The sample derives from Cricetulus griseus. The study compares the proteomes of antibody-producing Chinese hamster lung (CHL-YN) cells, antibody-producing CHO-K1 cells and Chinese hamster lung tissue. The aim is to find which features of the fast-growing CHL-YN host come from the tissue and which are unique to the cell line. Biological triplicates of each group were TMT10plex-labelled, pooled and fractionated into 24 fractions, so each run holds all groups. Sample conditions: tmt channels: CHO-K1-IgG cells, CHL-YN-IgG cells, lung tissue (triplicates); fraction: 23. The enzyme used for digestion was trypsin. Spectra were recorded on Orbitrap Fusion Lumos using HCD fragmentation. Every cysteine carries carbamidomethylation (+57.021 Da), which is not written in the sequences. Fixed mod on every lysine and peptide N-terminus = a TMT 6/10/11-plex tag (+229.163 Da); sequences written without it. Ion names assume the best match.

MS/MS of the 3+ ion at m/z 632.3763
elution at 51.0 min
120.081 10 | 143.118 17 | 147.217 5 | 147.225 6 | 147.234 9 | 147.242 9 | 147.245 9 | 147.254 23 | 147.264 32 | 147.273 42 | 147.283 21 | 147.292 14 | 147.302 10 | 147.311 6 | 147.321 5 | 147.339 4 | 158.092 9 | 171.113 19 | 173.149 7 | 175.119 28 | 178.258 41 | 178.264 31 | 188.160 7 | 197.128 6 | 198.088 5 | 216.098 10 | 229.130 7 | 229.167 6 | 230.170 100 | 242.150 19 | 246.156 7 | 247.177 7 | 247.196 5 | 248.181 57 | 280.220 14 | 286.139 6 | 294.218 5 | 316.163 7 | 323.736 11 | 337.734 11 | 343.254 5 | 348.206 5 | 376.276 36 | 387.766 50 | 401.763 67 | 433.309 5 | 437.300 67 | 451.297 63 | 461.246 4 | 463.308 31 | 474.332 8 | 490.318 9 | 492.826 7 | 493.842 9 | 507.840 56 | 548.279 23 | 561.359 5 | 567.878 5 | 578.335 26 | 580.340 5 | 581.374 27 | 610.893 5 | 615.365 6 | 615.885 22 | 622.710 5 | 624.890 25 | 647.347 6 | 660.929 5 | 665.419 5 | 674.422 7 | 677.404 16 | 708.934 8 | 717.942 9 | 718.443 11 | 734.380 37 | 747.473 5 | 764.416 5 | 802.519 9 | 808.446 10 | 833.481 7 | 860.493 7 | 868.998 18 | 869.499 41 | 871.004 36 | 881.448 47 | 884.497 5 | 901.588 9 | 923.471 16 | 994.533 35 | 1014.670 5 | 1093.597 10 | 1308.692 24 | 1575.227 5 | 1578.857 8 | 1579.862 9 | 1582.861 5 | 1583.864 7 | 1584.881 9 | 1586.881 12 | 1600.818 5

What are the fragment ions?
[(230.170, "intact tag"), (401.763, "b3 2+"), (451.297, "b4 2+"), (507.840, "b5 2+"), (881.448, "y8"), (734.380, "y7"), (994.533, "y9"), (175.119, "y1"), (581.374, "b6 2+"), (624.890, "b7 2+"), (1308.692, "y12"), (548.279, "y5"), (615.885, "b7-H2O 2+"), (718.443, "b9 2+ iso1"), (337.734, "b2 2+"), (1093.597, "y10"), (120.081, "Imm-F"), (802.519, "b3"), (901.588, "b4"), (158.092, "y1-NH3"), (717.942, "b9 2+"), (708.934, "b9-H2O 2+"), (316.163, "y3-NH3"), (229.130, "y2-NH3"), (674.422, "b8 2+"), (246.156, "y2"), (647.347, "y6"), (1014.670, "b5"), (665.419, "b8-H2O 2+"), (294.218, "b1 2+"), (461.246, "y4")]

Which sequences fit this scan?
{"KSQVLFSVSQSAR": 0.99}

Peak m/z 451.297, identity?
You are looking at b4 2+ at m/z 451.297, which corresponds to the first 4 residues (KSQV), charge 2+.